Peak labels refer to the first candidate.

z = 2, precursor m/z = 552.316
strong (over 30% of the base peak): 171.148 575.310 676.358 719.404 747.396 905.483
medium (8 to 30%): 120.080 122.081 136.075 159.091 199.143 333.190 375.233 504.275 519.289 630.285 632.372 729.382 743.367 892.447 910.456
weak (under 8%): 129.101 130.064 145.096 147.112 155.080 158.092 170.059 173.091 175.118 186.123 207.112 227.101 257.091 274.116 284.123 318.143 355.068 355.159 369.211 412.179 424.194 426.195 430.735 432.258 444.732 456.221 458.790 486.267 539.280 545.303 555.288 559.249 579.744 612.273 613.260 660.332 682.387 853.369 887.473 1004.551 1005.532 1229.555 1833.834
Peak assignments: 147.11 (y1), 333.19 (y2), 432.26 (y3), 519.29 (y4), 632.37 (y5), 719.40 (y6), 905.48 (y7), 1004.55 (y8), 199.14 (b2), 129.10 (y1-H2O), 887.47 (y7-H2O), 444.73 (y7-NH3 2+), 171.15 (a2), 274.12 (int. WS), 486.27 (int. VWSL), 159.09 (imm(W))
Sequences that fit:
1) VVWSLSVWK [0.99]
Molecular formula: C55H82N12O12 | Theoretical neutral mass: 1102.6175 Da | Matched intensity: 42% | Bonds covered: 8 of 8 | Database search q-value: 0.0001 | Residues the ladder does not order: none

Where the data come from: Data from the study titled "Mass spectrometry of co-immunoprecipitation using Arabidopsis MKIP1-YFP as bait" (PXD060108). Sample: Arabidopsis thaliana. Proteins were proteolysed with trypsin. The spectra were recorded on Q Exactive. Fragments with a clear isotope pattern were recalculated as singly charged ions.